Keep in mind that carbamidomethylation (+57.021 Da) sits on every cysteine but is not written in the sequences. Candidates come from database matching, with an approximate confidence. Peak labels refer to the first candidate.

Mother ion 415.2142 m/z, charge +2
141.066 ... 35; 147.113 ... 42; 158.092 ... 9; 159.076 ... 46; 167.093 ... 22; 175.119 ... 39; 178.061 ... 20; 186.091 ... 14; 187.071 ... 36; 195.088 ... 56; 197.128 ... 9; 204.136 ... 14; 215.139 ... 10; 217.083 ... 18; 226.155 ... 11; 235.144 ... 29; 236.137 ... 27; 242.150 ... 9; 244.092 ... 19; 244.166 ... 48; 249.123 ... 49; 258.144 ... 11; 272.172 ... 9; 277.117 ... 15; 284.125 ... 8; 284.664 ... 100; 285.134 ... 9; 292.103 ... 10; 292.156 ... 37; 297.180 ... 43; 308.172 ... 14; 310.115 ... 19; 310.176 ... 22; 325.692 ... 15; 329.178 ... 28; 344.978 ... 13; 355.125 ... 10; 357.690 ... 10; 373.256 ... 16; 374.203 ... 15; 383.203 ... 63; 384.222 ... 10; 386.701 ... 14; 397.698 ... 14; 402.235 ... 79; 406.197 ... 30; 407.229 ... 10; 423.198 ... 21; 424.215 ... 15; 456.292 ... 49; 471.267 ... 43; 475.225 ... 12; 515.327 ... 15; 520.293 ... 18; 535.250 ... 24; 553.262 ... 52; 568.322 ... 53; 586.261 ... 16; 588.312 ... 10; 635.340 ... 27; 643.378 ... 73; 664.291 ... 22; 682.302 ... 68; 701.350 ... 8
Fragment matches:
147.113 y1
244.166 y2
407.229 y3
635.340 y5
386.701 y6^2
195.088 b2
308.172 b3
423.198 b4
586.261 b5
226.155 y2-18
167.093 a2
Call: GHLDYPK [99%]
PTMs: none
Formula: C38H56N10O11
Calculated monoisotopic mass: 828.4130 Da
Mass error: +1.0 ppm
Bond coverage: 6 of 6
Protein match: Alpha-mannosidase (MAN2A1, F1N7T2)
Protein's organism: Bos taurus
Measured neutral mass: 828.414 Da
Stretches of unproven order: none

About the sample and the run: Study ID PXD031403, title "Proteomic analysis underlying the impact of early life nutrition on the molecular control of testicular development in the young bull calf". The sample was prepared from Bos taurus. Experimental condition: material: testes parenchyma. The digest was prepared with trypsin. How were the spectra acquired? On Q Exactive, using HCD.